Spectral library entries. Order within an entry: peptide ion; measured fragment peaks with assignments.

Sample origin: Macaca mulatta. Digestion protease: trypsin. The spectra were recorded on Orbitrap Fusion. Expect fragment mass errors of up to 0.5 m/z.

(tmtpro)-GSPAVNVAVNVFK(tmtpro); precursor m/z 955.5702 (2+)
* (449.2 322) = b2+
* (451.3 378) = y1+
* (548.4 167)
* (598.4 723) = y2+
* (617.4 278) = b4+
* (697.4 317) = y3+
* (716.4 596) = b5+
* (811.5 1000) = y4+
* (812.4 209)
* (830.5 233) = b6+
* (910.6 537) = y5+
* (911.6 169) = y5+ 13C
* (929.5 847) = b7+
* (930.4 259) = b7+ 13C
* (939.5 176)
* (946.5 217) = prec-H2O++
* (947.2 536)
* (981.6 801) = y6+
* (1000.5 559) = b8+
* (1001.5 282) = b8+ 13C
* (1099.6 800) = b9+
* (1100.6 259) = b9+ 13C
* (1158.5 178)
* (1194.6 561) = y8+
* (1213.7 412) = b10+
* (1214.6 167) = b10+ 13C
* (1293.7 194) = y9+
* (1312.8 765) = b11+
* (1313.7 282) = b11+ 13C
* (1459.7 374) = b12+
* (1461.8 682) = y11+
* (1462.8 345) = y11+ 13C
* (1748.9 325)
* (1749.9 500)
* (1751.0 310)
* (1751.9 286)
* (1753.0 251)
* (1753.9 371)
* (1755.0 540)
* (1756.0 389)
Confidence: 99%

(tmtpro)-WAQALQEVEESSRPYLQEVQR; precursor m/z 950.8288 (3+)
* (402.2 169) = y3+
* (491.2 166) = b1+
* (681.8 164) = y11++
* (682.2 113)
* (690.4 118) = b3+
* (761.3 134) = b4+
* (842.2 105)
* (860.4 106) = y14++
* (874.5 165) = b5+
* (909.9 133) = b13++
* (910.6 110)
* (915.1 106)
* (1032.4 152) = y8+
* (1032.8 114)
* (1033.6 150)
* (1080.9 113) = y18++
* (1131.5 143) = b7+
* (1145.1 127) = y19++
* (1180.5 291) = y20++
* (1181.1 411)
* (1225.0 277) = b18++
* (1225.5 173)
* (1311.0 106)
* (1311.5 128)
* (1338.7 172)
* (1339.1 314) = b20++
* (1339.7 177)
* (1340.2 119)
* (1344.6 193)
* (1345.1 377)
* (1345.6 969)
* (1346.1 550)
* (1346.6 385)
* (1347.1 487)
* (1347.6 806)
* (1348.1 652)
* (1348.6 1000)
* (1349.2 392)
* (1349.8 152)
* (1359.6 169) = b9+
Confidence: 99%